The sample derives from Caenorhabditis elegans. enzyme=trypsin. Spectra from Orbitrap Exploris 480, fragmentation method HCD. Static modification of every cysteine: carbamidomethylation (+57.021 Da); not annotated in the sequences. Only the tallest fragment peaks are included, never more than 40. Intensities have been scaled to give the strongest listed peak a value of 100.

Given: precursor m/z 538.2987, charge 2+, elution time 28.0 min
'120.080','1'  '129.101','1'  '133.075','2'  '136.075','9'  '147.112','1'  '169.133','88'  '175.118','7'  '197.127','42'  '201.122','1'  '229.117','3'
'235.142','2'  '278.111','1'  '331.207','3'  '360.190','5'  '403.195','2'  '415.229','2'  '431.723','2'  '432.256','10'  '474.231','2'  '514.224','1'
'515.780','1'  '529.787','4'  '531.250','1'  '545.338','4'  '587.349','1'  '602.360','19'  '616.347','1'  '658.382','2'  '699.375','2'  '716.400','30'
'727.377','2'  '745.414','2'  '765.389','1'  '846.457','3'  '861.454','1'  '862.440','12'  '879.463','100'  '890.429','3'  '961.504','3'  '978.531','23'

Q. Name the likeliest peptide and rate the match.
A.
  PVYNGITGVR [99%]

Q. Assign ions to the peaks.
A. y1 175.118 | y3 331.207 | y4 432.256 | y5 545.338 | y6 602.360 | y7 716.400 | y8 879.463 | y9 978.531 | b2 197.127 | b3 360.190 | b4 474.231 | b5 531.250 | y4-NH3 415.229 | y7-NH3 699.375 | y8-H2O 861.454 | y8-NH3 862.440 | y8-NH3^2 431.723 | y9-NH3 961.504 | b5-NH3 514.224 | b7-H2O 727.377 | a2 169.133 | prec-NH3^2 529.787 | internal YN 278.111 | Y immonium 136.075

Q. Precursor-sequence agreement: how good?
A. Theoretical m/z = 538.2984, thus error = +0.6 ppm.

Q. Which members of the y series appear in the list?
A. y1, y3, y4, y5, y6, y7, y8 and y9.

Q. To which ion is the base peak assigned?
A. It is y8 at m/z 879.463: the last 8 residues (YNGITGVR), charge 1+.

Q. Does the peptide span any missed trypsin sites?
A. None present.